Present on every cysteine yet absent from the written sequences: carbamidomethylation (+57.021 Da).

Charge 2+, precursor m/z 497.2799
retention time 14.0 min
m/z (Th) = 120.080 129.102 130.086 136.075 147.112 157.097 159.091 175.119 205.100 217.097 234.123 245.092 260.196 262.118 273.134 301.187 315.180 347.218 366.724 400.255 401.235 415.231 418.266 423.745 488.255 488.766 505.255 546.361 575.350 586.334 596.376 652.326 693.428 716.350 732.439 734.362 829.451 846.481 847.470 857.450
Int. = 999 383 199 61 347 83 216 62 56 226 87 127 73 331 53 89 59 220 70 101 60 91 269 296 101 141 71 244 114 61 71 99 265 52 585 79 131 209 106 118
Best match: FNWKGTIK
Match probability: 99%
PTMs: none
Formula: C48H72N12O11
Calculated monoisotopic mass: 992.5444 Da
Precursor mass error: +0.9 ppm
Backbone bonds with an ion: 6 of 7
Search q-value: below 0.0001
Protein match: Cell growth-regulating nucleolar protein (Lyar, Q08288)
Protein positions: 318-325
Taxon: Mus musculus
Order not fixed by the main ion series: G5-T6
Assigned peaks: 147.11 (y1), 260.20 (y2), 418.27 (y4), 546.36 (y5), 732.44 (y6), 366.72 (y6++), 846.48 (y7), 423.75 (y7++), 262.12 (b2), 734.36 (b6), 129.10 (y1-H2O), 130.09 (y1-NH3), 400.26 (y4-H2O), 401.24 (y4-NH3), 415.23 (y7-NH3++), 245.09 (b2-NH3), 716.35 (b6-H2O), 234.12 (a2), 488.77 (precursor-NH3++), 315.18 (internal WK), 120.08 (imm(F)), 159.09 (imm(W))

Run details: The specimen is from Mus musculus. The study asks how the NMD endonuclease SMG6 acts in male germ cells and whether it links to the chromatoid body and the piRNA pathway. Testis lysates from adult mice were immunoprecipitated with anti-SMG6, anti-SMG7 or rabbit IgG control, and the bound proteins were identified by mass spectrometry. Cleaved with trypsin. The instrument was LTQ Orbitrap Elite, and the fragmentation method was HCD.